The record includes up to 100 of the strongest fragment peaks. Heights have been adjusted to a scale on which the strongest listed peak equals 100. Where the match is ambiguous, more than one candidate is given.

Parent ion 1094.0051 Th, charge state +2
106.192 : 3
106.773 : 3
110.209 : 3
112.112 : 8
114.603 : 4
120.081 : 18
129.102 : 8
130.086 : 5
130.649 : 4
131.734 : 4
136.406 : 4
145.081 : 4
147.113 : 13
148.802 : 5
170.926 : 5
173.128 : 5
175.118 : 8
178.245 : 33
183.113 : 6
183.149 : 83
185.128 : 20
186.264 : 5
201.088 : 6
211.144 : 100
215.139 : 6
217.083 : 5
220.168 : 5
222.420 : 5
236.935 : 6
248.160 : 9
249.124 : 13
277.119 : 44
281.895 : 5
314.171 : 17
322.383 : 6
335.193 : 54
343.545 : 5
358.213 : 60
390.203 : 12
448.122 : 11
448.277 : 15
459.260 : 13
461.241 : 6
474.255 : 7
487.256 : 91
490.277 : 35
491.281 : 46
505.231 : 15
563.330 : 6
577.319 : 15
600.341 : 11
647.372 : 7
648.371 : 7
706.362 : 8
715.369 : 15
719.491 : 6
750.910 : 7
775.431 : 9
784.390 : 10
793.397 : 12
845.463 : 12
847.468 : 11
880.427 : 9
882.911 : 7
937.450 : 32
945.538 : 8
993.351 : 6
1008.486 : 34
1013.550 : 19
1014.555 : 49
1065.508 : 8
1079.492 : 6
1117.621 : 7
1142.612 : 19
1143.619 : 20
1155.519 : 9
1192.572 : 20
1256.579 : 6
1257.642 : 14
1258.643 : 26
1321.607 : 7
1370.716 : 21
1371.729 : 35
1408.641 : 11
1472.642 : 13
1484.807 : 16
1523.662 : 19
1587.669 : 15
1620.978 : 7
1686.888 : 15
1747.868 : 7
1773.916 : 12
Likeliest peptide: [+26.0157]-AIFEIDSETM[+15.9949]AGSSEEISTK, 90%
PTMs: an acetaldehyde adduct on the N-terminus and oxidation on M10
Precursor error: +0.9 ppm
Cleavages seen: 17 of 19
Order taken from the database: A1-I2, S7-E8
Assignments:
- F immonium, 120.081
- y1-H2O, 129.102
- y1-NH3, 130.086
- y1, 147.113
- a2, 183.149
- b2, 211.144
- internal-SE, 217.083
- y2, 248.160
- internal-FE-CO, 249.124
- internal-FE, 277.119
- y3, 335.193
- b3, 358.213
- internal-IFE, 390.203
- y4, 448.277
- a4, 459.260
- b4, 487.256
- internal-FEID, 505.231
- y5, 577.319
- b5, 600.341
- y6, 706.362
- b6, 715.369
- b7-H2O, 784.390
- y7, 793.397
- y8, 880.427
- y9, 937.450
- y10, 1008.486
- y11, 1155.519
- y12-CH4SO, 1192.572
- y12, 1256.579
- y13-CH4SO, 1321.607
- y14-CH4SO, 1408.641
- y14, 1472.642
- y15, 1587.669

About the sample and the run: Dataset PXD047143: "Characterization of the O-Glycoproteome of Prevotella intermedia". Sampled organism(s): Prevotella intermedia ATCC 25611 = DSM 20706. Proteolysis was carried out with trypsin. Data acquired on Orbitrap Fusion Lumos.